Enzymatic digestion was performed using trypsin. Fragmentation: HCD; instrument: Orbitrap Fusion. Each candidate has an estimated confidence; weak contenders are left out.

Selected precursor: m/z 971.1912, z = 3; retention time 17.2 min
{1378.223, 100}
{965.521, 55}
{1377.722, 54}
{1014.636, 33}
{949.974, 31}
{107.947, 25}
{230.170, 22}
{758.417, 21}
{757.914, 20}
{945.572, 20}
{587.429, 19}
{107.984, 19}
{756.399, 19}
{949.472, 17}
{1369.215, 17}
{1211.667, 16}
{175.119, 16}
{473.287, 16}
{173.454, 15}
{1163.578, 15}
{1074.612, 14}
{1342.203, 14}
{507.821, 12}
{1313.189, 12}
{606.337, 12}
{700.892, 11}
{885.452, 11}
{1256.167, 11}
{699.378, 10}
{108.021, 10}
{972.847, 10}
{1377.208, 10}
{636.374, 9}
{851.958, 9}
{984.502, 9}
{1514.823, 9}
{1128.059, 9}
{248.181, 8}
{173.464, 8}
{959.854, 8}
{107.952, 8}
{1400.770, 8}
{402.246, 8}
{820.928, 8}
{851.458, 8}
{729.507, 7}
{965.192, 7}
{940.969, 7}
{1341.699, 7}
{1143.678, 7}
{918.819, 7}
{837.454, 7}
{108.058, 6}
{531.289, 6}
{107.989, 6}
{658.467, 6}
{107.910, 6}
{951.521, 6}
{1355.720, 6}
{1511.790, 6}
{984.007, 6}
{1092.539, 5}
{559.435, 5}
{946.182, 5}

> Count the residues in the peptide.
Residue count: 19.

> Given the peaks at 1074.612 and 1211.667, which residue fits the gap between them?
Observed 137.055, residue mass 137.059, matched to histidine (H).

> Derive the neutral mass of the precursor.
A neutral mass of 2910.552 Da follows from (m/z − 1.00728) × 3.

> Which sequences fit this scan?
[+229.1629]-K[+229.1629]AAGIDEQENWHEGK[+229.1629]ENIR
How sure: firm, 99%

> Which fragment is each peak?
m/z 175.119: y1+
m/z 230.170: tag ion
m/z 402.246: y3+
m/z 473.287: y6++
m/z 507.821: b6++
m/z 531.289: y4+
m/z 559.435: a1+
m/z 587.429: b1+
m/z 606.337: y8++
m/z 636.374: b8++
m/z 658.467: b2+
m/z 699.378: y9++
m/z 700.892: b9++
m/z 729.507: b3+
m/z 756.399: y10++
m/z 757.914: b10++
m/z 758.417: b10++ isotope
m/z 820.928: y11++
m/z 945.572: y6+
m/z 949.472: y13++
m/z 949.974: y13++ isotope
m/z 965.192: parent-H2O+++
m/z 965.521: parent-NH3+++
m/z 984.007: b13++
m/z 984.502: b13++ isotope
m/z 1014.636: b6+
m/z 1074.612: y7+
m/z 1143.678: b7+
m/z 1211.667: y8+
m/z 1400.770: b9+
m/z 1511.790: y10+
m/z 1514.823: b10+

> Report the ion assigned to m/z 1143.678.
m/z 1143.678 is assigned as b7+, that is, the first 7 residues (KAAGIDE), charge 1+.